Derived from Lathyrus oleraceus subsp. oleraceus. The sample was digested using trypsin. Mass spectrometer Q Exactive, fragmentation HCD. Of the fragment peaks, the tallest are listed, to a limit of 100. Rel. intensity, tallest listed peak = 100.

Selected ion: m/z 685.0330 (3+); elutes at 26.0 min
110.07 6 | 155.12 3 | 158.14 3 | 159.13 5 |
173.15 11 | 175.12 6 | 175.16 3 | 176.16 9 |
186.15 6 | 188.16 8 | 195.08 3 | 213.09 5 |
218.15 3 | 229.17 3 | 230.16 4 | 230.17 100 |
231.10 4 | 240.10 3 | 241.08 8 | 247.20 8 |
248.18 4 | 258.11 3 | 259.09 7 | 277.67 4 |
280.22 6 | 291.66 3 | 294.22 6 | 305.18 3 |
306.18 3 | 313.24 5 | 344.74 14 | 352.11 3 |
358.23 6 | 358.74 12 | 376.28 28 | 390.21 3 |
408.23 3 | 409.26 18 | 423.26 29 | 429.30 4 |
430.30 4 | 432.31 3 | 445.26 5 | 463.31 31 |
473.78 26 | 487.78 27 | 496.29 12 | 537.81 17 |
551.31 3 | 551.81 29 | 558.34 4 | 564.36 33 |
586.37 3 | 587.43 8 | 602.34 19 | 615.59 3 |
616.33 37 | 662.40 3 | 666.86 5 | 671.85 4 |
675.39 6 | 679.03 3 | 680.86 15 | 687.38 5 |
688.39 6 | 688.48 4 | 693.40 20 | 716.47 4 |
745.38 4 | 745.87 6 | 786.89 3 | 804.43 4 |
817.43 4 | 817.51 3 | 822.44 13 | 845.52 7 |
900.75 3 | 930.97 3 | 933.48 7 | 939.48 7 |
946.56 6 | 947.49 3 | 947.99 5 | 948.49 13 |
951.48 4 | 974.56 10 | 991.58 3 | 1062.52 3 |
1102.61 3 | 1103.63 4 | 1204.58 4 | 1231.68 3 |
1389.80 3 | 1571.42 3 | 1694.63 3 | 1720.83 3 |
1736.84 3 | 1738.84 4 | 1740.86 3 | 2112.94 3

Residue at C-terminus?
K, that is, lysine.

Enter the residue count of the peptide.
Residue count: 11.

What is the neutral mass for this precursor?
Result 2052.077 Da; calc: (m/z − 1.00728) × 3.

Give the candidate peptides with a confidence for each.
[TMT6plex]-K[TMT6plex]EEEQEEETSK[TMT6plex] (confidence 0.99)

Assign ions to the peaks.
tag ion at 230.17, b6(2+) at 616.33, y3 at 564.36, y2 at 463.31, b5(2+) at 551.81, b3(2+) at 423.26, y1 at 376.28, b4(2+) at 487.78, y4 at 693.40, b7(2+) at 680.86, y5 at 822.44, b2(2+) at 358.74, b4 at 974.56, b1 at 587.43, int. EE-H2O at 241.08, b3 at 845.52, y6-H2O at 933.48, int. EE at 259.09, b8(2+) 13C at 745.87, b1(2+) at 294.22, a4 at 946.56, y4-H2O at 675.39, int. ET-H2O at 213.09, y6 at 951.48, a2 at 688.48, int. ET at 231.10, y5-H2O at 804.43, b2 at 716.47, b8(2+) at 745.38, b7-H2O(2+) at 671.85, parent-H2O(3+) at 679.03, int. EQ-H2O at 240.10, int. EQ at 258.11, b5 at 1102.61, b9-H2O(2+) at 786.89, y7-NH3 at 1062.52, a3 at 817.51

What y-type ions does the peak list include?
y1, y2, y3, y4, y5 and y6.

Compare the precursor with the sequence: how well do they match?
With a calculated m/z of 685.0350, the error comes to -2.9 ppm.